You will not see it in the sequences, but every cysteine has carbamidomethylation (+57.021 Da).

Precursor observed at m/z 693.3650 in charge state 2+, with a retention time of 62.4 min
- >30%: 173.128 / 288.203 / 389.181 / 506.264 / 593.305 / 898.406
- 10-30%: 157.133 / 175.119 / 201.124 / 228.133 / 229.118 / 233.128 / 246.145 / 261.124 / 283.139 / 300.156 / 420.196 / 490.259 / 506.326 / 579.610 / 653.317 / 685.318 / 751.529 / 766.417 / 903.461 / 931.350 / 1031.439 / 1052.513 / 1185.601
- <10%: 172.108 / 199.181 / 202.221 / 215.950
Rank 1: TVPGQHIYSDIR, probability 0.99
Mods: none
Chemical formula: C61H96N18O19
Monoisotopic mass: 1384.7099 Da
Precursor mass error: +4.0 ppm
Share of listed intensity explained: 50%
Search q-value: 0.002
Observed mass: 1384.715 Da
Stretches of unproven order: T1-V2, P3-Q5, S9-D10
Explained peaks: 173.128 is a(2); 175.119 is y(1); 201.124 is b(2); 229.118 is DI internal; 283.139 is PGQ internal; 288.203 is y(2); 420.196 is PGQH internal; 490.259 is y(4); 593.305 is y(10) 2+; 653.317 is y(5); 766.417 is y(6); 903.461 is y(7); 1185.601 is y(10)

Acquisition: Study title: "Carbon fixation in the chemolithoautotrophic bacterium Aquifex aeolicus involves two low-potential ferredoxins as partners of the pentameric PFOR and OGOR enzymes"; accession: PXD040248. Species sampled: Aquifex aeolicus. Experimental condition: strain: VF5; material: cells; medium: SME mineral medium with thiosulfate under H2/CO2; time: late exponential phase; extract: total protein extract (5% SDS), S-Trap digestion. The peptides come from proteins digested with trypsin. MS instrument: Q Exactive | fragmentation: HCD.